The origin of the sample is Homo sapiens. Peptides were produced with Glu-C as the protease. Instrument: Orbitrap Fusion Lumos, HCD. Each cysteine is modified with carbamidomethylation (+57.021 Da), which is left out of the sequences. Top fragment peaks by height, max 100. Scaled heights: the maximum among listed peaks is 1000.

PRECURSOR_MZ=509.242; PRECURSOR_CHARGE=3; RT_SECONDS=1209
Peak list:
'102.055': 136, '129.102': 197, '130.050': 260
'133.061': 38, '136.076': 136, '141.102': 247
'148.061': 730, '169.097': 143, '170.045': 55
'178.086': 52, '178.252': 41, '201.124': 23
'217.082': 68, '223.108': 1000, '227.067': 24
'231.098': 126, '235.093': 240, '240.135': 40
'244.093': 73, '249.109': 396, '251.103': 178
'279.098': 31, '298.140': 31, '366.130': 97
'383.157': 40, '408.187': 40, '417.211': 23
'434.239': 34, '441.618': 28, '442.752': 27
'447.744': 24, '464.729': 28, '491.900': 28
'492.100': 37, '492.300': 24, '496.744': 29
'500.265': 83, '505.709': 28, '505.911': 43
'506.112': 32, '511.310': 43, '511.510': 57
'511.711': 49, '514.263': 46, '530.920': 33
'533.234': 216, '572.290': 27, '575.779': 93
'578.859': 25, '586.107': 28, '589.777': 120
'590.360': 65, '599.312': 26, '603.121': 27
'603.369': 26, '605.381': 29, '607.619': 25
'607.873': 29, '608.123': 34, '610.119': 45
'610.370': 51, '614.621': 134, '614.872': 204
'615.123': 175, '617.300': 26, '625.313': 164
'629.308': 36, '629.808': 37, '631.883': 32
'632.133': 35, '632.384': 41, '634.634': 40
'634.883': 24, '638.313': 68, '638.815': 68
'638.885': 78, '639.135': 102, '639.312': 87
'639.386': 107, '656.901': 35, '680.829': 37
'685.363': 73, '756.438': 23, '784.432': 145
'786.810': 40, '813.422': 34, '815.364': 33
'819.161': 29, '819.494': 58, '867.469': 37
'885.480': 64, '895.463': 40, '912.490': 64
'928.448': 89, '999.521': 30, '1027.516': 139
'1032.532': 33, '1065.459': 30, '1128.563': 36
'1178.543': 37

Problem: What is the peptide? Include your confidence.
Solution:
  SYDQGKDRDLVTE [99%]

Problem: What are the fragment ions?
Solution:
  102.055 imm E
  130.050 y1-H2O
  136.076 imm Y
  148.061 y1
  201.124 internal VT
  223.108 a2
  231.098 y2-H2O
  244.093 internal DQ
  249.109 y2
  251.103 b2
  279.098 internal YD
  366.130 b3
  533.234 b9(2+)
  572.290 y10-NH3(2+)
  589.777 b10(2+)
  629.308 y11-H2O(2+)
  629.808 y11-H2O(2+) iso1
  638.313 y11(2+)
  638.815 y11(2+) iso1
  639.312 b11(2+)
  680.829 b12-H2O(2+)
  1032.532 y9
  1065.459 b9
  1178.543 b10

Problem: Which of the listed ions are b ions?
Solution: b2, b3, b9, b10 and b11.